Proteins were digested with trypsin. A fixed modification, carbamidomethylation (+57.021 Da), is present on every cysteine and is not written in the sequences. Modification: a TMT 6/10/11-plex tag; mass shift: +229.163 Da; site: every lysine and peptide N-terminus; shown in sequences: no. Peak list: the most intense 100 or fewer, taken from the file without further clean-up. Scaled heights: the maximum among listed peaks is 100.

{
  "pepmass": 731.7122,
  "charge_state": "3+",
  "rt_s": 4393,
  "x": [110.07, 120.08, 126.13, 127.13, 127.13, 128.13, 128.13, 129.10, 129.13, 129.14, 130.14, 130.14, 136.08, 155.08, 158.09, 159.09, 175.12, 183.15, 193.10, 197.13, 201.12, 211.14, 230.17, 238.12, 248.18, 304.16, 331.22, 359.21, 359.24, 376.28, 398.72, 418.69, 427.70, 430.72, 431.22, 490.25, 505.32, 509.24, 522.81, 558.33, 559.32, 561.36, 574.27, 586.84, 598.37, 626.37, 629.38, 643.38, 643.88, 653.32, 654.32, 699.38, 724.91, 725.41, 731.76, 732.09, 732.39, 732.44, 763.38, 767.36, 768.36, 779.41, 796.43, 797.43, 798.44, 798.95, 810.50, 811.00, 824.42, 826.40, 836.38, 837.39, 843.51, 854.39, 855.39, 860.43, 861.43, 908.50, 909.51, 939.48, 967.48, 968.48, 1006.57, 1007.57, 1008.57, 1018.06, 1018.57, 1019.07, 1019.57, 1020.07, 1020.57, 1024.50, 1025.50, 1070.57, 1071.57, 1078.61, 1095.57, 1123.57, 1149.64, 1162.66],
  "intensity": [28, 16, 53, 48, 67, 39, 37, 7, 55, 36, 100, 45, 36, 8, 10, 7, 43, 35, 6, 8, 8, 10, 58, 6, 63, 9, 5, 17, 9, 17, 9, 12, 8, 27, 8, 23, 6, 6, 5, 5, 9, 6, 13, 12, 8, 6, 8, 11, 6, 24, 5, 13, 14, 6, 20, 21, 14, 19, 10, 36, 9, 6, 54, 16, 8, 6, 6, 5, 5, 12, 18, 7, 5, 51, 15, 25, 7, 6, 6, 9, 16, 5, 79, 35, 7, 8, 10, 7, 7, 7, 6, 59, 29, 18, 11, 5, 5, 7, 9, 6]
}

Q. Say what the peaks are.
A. reporter at 126.13; reporter at 127.13; reporter at 127.13; reporter at 128.13; reporter at 128.13; reporter at 129.13; reporter at 129.14; reporter at 130.14; reporter at 130.14; immonium Y at 136.08; y1-NH3 at 158.09; y1 at 175.12; cleaved tag at 230.17; a1 at 331.22; b1 at 359.21; y3 at 359.24; y8-CH4SO++ at 398.72; y8++ at 430.72; y8++ iso1 at 431.22; b2 at 490.25; y5 at 559.32; b3 at 653.32; b3 iso1 at 654.32; y7-CH4SO at 699.38; y7 at 763.38; b4 at 767.36; b4 iso1 at 768.36; y8-CH4SO at 796.43; y8-CH4SO iso1 at 797.43; y8-CH4SO iso2 at 798.44; a5 at 826.40; b5-H2O at 836.38; b5-H2O iso1 at 837.39; b5 at 854.39; b5 iso1 at 855.39; y8 at 860.43; y8 iso1 at 861.43; y9-CH4SO at 909.51; a6 at 939.48; b6 at 967.48; b6 iso1 at 968.48; y10-CH4SO at 1006.57; y10-CH4SO iso1 at 1007.57; y10-CH4SO iso2 at 1008.57; b7 at 1024.50; b7 iso1 at 1025.50; y10 at 1070.57; y10 iso1 at 1071.57; a8 at 1095.57; b8 at 1123.57; y12-CH4SO at 1162.66

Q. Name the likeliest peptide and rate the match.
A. EMYNSLGVPLPGM[Oxidation]AEAIR
Confidence in the match: confident, 99%

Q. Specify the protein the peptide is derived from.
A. Allophycocyanin alpha-B chain (syc1273_d, P11390, Synechococcus sp.), residues 114 to 131.

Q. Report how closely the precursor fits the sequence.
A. The m/z calculates to 731.7130, so the error is -1.1 ppm.

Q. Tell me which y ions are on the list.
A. y1, y3, y5, y7, y8 and y10.

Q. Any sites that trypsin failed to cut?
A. Count: 0.